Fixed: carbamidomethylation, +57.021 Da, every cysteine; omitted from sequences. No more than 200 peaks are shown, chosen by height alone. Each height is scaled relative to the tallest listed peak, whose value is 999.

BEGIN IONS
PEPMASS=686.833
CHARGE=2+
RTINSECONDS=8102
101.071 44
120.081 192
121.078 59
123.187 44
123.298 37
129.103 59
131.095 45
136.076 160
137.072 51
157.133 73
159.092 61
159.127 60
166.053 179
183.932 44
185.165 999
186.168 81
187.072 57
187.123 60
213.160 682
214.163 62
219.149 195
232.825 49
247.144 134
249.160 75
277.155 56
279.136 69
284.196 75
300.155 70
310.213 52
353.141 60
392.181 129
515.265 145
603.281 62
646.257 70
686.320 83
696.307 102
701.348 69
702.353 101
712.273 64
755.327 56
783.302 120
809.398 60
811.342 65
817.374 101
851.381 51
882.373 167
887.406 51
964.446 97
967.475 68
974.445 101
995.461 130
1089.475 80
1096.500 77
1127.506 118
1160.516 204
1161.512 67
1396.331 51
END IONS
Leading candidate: VLADSGEWHVIM(+15.99)
Confidence: 0.99
Alternative assignments: -
Modifications: oxidation on M12
Matched intensity: 51%
Bonds covered: 9 of 11
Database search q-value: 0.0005
Specificity: one end was not made by the enzyme
Marked peaks: 159.09 imm(W), 166.05 y1, 185.17 a2, 186.17 a2 M+1, 187.07 internal-AD, 213.16 b2, 214.16 b2 M+1, 279.14 y2, 284.20 b3, 300.16 internal-LAD, 515.27 y4, 701.35 y5, 887.41 y7, 974.45 y8, 995.46 b9, 1089.48 y9, 1096.50 y10-CH4SO, 1160.52 y10, 1161.51 y10 M+1

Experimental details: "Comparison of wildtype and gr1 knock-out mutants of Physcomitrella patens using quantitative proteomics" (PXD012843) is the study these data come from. Species: Physcomitrium patens. Protease used: trypsin. Acquisition details: instrument Q Exactive, fragmentation HCD.